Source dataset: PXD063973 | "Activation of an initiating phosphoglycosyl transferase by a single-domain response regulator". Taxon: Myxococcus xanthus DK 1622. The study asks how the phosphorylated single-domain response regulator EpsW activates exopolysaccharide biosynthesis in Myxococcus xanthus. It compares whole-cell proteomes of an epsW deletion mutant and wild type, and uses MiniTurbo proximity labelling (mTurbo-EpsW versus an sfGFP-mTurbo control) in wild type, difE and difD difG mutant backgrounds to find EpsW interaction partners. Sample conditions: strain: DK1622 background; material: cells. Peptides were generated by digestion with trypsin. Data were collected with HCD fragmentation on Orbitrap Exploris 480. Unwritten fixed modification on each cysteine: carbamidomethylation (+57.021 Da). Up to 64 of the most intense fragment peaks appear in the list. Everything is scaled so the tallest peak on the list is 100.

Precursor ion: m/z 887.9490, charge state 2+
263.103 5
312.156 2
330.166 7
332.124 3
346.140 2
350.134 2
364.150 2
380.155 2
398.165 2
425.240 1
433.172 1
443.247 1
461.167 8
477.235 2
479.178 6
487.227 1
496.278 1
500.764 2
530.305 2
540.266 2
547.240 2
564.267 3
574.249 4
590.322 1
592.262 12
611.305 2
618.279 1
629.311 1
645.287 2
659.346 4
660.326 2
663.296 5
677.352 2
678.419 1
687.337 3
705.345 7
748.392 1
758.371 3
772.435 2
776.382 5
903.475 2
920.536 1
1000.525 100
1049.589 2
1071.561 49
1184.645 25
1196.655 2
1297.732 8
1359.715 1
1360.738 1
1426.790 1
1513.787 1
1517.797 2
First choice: EQGTYFEELTVAFLK
Certainty: probable
Modified residues: none
Formula: C83H123N17O26
Calculated monoisotopic mass: 1773.8825 Da
Explained intensity: 4%
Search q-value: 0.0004
Observed mass: 1773.883 Da
Explained peaks:
263.103 5 ?
312.156 2 ?
330.166 7 ?
332.124 3 ?
346.140 2 ?
350.134 2 ?
364.150 2 ?
380.155 2 ?
398.165 2 b4-H2O
425.240 1 ?
433.172 1 ?
443.247 1 ?
461.167 8 ?
477.235 2 ?
479.178 6 ?
487.227 1 ?
496.278 1 ?
500.764 2 ?
530.305 2 ?
540.266 2 ?
547.240 2 ?
564.267 3 ?
574.249 4 ?
590.322 1 y10-NH3++
592.262 12 ?
611.305 2 ?
618.279 1 ?
629.311 1 ?
645.287 2 ?
659.346 4 ?
660.326 2 ?
663.296 5 ?
677.352 2 ?
678.419 1 y6
687.337 3 ?
705.345 7 ?
748.392 1 ?
758.371 3 ?
772.435 2 ?
776.382 5 ?
903.475 2 ?
920.536 1 y8
1000.525 100 ?
1049.589 2 y9
1071.561 49 ?
1184.645 25 ?
1196.655 2 y10
1297.732 8 ?
1359.715 1 y11
1360.738 1 ?
1426.790 1 ?
1513.787 1 ?
1517.797 2 y13
Probably mixed in: DFSELLAPMLEAQGVR (2+), giving b2 (263.103); b3 (350.134); b4 (479.178); y5 (530.305); b5 (592.262); y6 (659.346); b6 (705.345); y7 (772.435); b7 (776.382); y8 (903.475); y9 (1000.525); y10 (1071.561); y11 (1184.645); y12 (1297.732)